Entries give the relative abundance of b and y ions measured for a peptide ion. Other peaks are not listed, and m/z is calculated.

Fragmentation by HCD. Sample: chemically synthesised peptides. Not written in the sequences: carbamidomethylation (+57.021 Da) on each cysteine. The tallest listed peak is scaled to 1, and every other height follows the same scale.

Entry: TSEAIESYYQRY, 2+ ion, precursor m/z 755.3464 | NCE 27
peak_mz 189.087 intensity 0.240 ann b(2)
peak_mz 318.130 intensity 0.280 ann b(3)
peak_mz 338.182 intensity 0.160 ann y(2)
peak_mz 389.167 intensity 0.800 ann b(4)
peak_mz 466.241 intensity 0.210 ann y(3)
peak_mz 502.251 intensity 0.170 ann b(5)
peak_mz 561.267 intensity 0.020 ann y(8)++
peak_mz 629.304 intensity 0.310 ann y(4)
peak_mz 631.293 intensity 0.050 ann b(6)
peak_mz 661.307 intensity 0.010 ann y(10)++
peak_mz 664.810 intensity 0.020 ann b(11)++
peak_mz 718.325 intensity 0.020 ann b(7)
peak_mz 792.367 intensity 0.230 ann y(5)
peak_mz 879.400 intensity 0.620 ann y(6)
peak_mz 1008.442 intensity 1.000 ann y(7)
peak_mz 1121.526 intensity 0.370 ann y(8)
peak_mz 1192.563 intensity 0.250 ann y(9)
peak_mz 1321.606 intensity 0.090 ann y(10)

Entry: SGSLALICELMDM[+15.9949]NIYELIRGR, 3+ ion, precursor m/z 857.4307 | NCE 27
peak_mz 145.061 intensity 0.063 ann b(2)
peak_mz 175.119 intensity 0.101 ann y(1)
peak_mz 232.093 intensity 0.354 ann b(3)
peak_mz 232.140 intensity 0.051 ann y(2)
peak_mz 345.177 intensity 0.114 ann b(4)
peak_mz 416.214 intensity 0.418 ann b(5)
peak_mz 529.298 intensity 0.329 ann b(6)
peak_mz 567.325 intensity 0.051 ann y(9)++
peak_mz 640.843 intensity 0.253 ann y(10)++
peak_mz 642.382 intensity 0.089 ann b(7)
peak_mz 698.356 intensity 0.076 ann y(11)++
peak_mz 763.876 intensity 0.177 ann y(12)++
peak_mz 820.418 intensity 0.228 ann y(13)++
peak_mz 884.940 intensity 0.215 ann y(14)++
peak_mz 964.955 intensity 1.000 ann y(15)++
peak_mz 1021.497 intensity 0.962 ann y(16)++
peak_mz 1078.039 intensity 0.570 ann y(17)++
peak_mz 1113.558 intensity 0.532 ann y(18)++
peak_mz 1133.643 intensity 0.038 ann y(9)

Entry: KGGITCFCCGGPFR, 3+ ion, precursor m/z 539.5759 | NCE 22
peak_mz 175.119 intensity 0.060 ann y(1)
peak_mz 210.124 intensity 0.080 ann y(3)++
peak_mz 238.634 intensity 0.040 ann y(4)++
peak_mz 267.145 intensity 0.020 ann y(5)++
peak_mz 309.157 intensity 0.050 ann b(6)++
peak_mz 322.187 intensity 0.020 ann y(2)
peak_mz 347.160 intensity 0.190 ann y(6)++
peak_mz 356.229 intensity 0.100 ann b(4)
peak_mz 382.692 intensity 0.100 ann b(7)++
peak_mz 419.240 intensity 0.150 ann y(3)
peak_mz 427.176 intensity 0.240 ann y(7)++
peak_mz 457.277 intensity 0.080 ann b(5)
peak_mz 462.707 intensity 0.180 ann b(8)++
peak_mz 476.262 intensity 0.210 ann y(4)
peak_mz 500.710 intensity 0.100 ann y(8)++
peak_mz 533.283 intensity 1.000 ann y(5)
peak_mz 542.722 intensity 0.080 ann b(9)++
peak_mz 571.233 intensity 0.030 ann b(10)++
peak_mz 580.725 intensity 0.080 ann y(9)++
peak_mz 599.744 intensity 0.040 ann b(11)++
peak_mz 617.308 intensity 0.420 ann b(6)
peak_mz 631.249 intensity 0.080 ann y(10)++
peak_mz 693.314 intensity 0.820 ann y(6)
peak_mz 764.376 intensity 0.390 ann b(7)
peak_mz 853.344 intensity 0.240 ann y(7)
peak_mz 924.407 intensity 0.130 ann b(8)
peak_mz 1000.413 intensity 0.040 ann y(8)
peak_mz 1084.437 intensity 0.020 ann b(9)
peak_mz 1141.459 intensity 0.010 ann b(10)
peak_mz 1198.480 intensity 0.020 ann b(11)

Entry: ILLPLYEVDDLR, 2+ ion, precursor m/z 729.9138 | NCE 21
peak_mz 175.119 intensity 0.010 ann y(1)
peak_mz 227.175 intensity 0.590 ann b(2)
peak_mz 288.203 intensity 0.060 ann y(2)
peak_mz 340.259 intensity 0.320 ann b(3)
peak_mz 437.312 intensity 0.020 ann b(4)
peak_mz 518.257 intensity 0.020 ann y(4)
peak_mz 550.396 intensity 0.020 ann b(5)
peak_mz 560.288 intensity 0.960 ann y(9)++
peak_mz 616.830 intensity 0.550 ann y(10)++
peak_mz 617.325 intensity 0.180 ann y(5)
peak_mz 713.460 intensity 0.030 ann b(6)
peak_mz 746.368 intensity 0.040 ann y(6)
peak_mz 909.431 intensity 0.090 ann y(7)
peak_mz 1022.515 intensity 0.040 ann y(8)
peak_mz 1119.568 intensity 1.000 ann y(9)
peak_mz 1171.625 intensity 0.020 ann b(10)
peak_mz 1232.652 intensity 0.160 ann y(10)
peak_mz 1345.736 intensity 0.020 ann y(11)

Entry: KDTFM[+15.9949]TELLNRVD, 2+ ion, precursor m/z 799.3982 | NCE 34
peak_mz 134.045 intensity 0.143 ann y(1)
peak_mz 244.129 intensity 0.629 ann b(2)
peak_mz 345.177 intensity 0.428 ann b(3)
peak_mz 389.214 intensity 0.171 ann y(3)
peak_mz 492.245 intensity 0.114 ann b(4)
peak_mz 503.257 intensity 0.428 ann y(4)
peak_mz 616.341 intensity 0.428 ann y(5)
peak_mz 683.345 intensity 0.257 ann b(11)++
peak_mz 729.425 intensity 0.514 ann y(6)
peak_mz 732.879 intensity 0.143 ann b(12)++
peak_mz 858.468 intensity 0.629 ann y(7)
peak_mz 869.371 intensity 0.114 ann b(7)
peak_mz 959.516 intensity 1.000 ann y(8)
peak_mz 982.455 intensity 0.086 ann b(8)
peak_mz 1106.551 intensity 0.200 ann y(9)
peak_mz 1253.620 intensity 0.143 ann y(10)
peak_mz 1354.667 intensity 0.086 ann y(11)
peak_mz 1469.694 intensity 0.086 ann y(12)

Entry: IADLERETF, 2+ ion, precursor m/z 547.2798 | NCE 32
peak_mz 166.086 intensity 0.100 ann y(1)
peak_mz 185.128 intensity 0.220 ann b(2)
peak_mz 267.134 intensity 0.020 ann y(2)
peak_mz 300.155 intensity 0.150 ann b(3)
peak_mz 552.278 intensity 0.090 ann y(4)
peak_mz 681.320 intensity 0.200 ann y(5)
peak_mz 698.383 intensity 0.030 ann b(6)
peak_mz 794.404 intensity 0.300 ann y(6)
peak_mz 827.426 intensity 0.040 ann b(7)
peak_mz 909.431 intensity 1.000 ann y(7)
peak_mz 928.473 intensity 0.040 ann b(8)
peak_mz 980.468 intensity 0.750 ann y(8)

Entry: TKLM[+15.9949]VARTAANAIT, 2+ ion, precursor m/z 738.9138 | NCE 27
peak_mz 230.150 intensity 0.080 ann b(2)
peak_mz 233.150 intensity 0.040 ann y(2)
peak_mz 343.234 intensity 0.030 ann b(3)
peak_mz 490.269 intensity 0.010 ann b(4)
peak_mz 494.784 intensity 0.020 ann b(9)++
peak_mz 530.303 intensity 0.030 ann b(10)++
peak_mz 587.324 intensity 0.230 ann b(11)++
peak_mz 589.338 intensity 0.020 ann b(5)
peak_mz 622.843 intensity 1.000 ann b(12)++
peak_mz 679.385 intensity 0.430 ann b(13)++
peak_mz 688.390 intensity 0.020 ann y(13)++
peak_mz 888.490 intensity 0.020 ann y(9)
peak_mz 987.558 intensity 0.020 ann y(10)
peak_mz 988.561 intensity 0.020 ann b(9)
peak_mz 1059.598 intensity 0.020 ann b(10)
peak_mz 1134.594 intensity 0.020 ann y(11)
peak_mz 1173.641 intensity 0.020 ann b(11)
peak_mz 1244.678 intensity 0.050 ann b(12)
peak_mz 1247.678 intensity 0.040 ann y(12)

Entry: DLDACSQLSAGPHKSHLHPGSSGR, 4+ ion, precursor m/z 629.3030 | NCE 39
peak_mz 175.119 intensity 0.050 ann y(1)
peak_mz 229.118 intensity 0.330 ann b(2)
peak_mz 232.140 intensity 0.030 ann y(2)
peak_mz 280.643 intensity 0.090 ann y(6)++
peak_mz 319.172 intensity 0.030 ann y(3)
peak_mz 344.145 intensity 0.250 ann b(3)
peak_mz 349.172 intensity 0.060 ann y(7)++
peak_mz 406.204 intensity 0.030 ann y(4)
peak_mz 415.182 intensity 0.050 ann b(4)
peak_mz 463.226 intensity 0.100 ann y(5)
peak_mz 474.244 intensity 0.020 ann y(9)++
peak_mz 485.252 intensity 0.020 ann y(14)+++
peak_mz 508.931 intensity 0.010 ann y(15)+++
peak_mz 517.760 intensity 0.030 ann y(10)++
peak_mz 537.941 intensity 0.050 ann y(16)+++
peak_mz 560.279 intensity 1.000 ann y(6)
peak_mz 575.636 intensity 0.040 ann y(17)+++
peak_mz 581.807 intensity 0.050 ann y(11)++
peak_mz 618.322 intensity 0.010 ann y(18)+++
peak_mz 647.333 intensity 0.050 ann y(19)+++
peak_mz 650.337 intensity 0.060 ann y(12)++
peak_mz 697.338 intensity 0.260 ann y(7)
peak_mz 698.863 intensity 0.110 ann y(13)++
peak_mz 700.677 intensity 0.030 ann y(20)+++
peak_mz 727.374 intensity 0.120 ann y(14)++
peak_mz 762.893 intensity 0.130 ann y(15)++
peak_mz 806.409 intensity 0.290 ann y(16)++
peak_mz 810.422 intensity 0.120 ann y(8)
peak_mz 862.951 intensity 0.160 ann y(17)++
peak_mz 926.980 intensity 0.020 ann y(18)++
peak_mz 947.481 intensity 0.090 ann y(9)
peak_mz 970.496 intensity 0.090 ann y(19)++
peak_mz 1034.513 intensity 0.200 ann y(10)
peak_mz 1162.608 intensity 0.070 ann y(11)
peak_mz 1299.667 intensity 0.020 ann y(12)
peak_mz 1453.741 intensity 0.010 ann y(14)

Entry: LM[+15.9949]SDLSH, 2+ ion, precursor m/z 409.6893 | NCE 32
peak_mz 156.077 intensity 1.000 ann y(1)
peak_mz 243.109 intensity 0.630 ann y(2)
peak_mz 261.127 intensity 0.060 ann b(2)
peak_mz 353.147 intensity 0.040 ann y(6)++
peak_mz 356.193 intensity 0.210 ann y(3)
peak_mz 463.186 intensity 0.050 ann b(4)
peak_mz 471.220 intensity 0.120 ann y(4)
peak_mz 558.252 intensity 0.480 ann y(5)
peak_mz 705.287 intensity 0.260 ann y(6)

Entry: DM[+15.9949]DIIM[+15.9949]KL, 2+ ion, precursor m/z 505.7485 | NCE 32
peak_mz 132.102 intensity 0.120 ann y(1)
peak_mz 260.197 intensity 0.900 ann y(2)
peak_mz 263.070 intensity 0.750 ann b(2)
peak_mz 378.097 intensity 1.000 ann b(3)
peak_mz 407.232 intensity 0.860 ann y(3)
peak_mz 448.235 intensity 0.050 ann y(7)++
peak_mz 491.181 intensity 0.350 ann b(4)
peak_mz 520.316 intensity 0.820 ann y(4)
peak_mz 604.265 intensity 0.100 ann b(5)
peak_mz 633.400 intensity 0.360 ann y(5)
peak_mz 748.427 intensity 0.660 ann y(6)
peak_mz 751.300 intensity 0.040 ann b(6)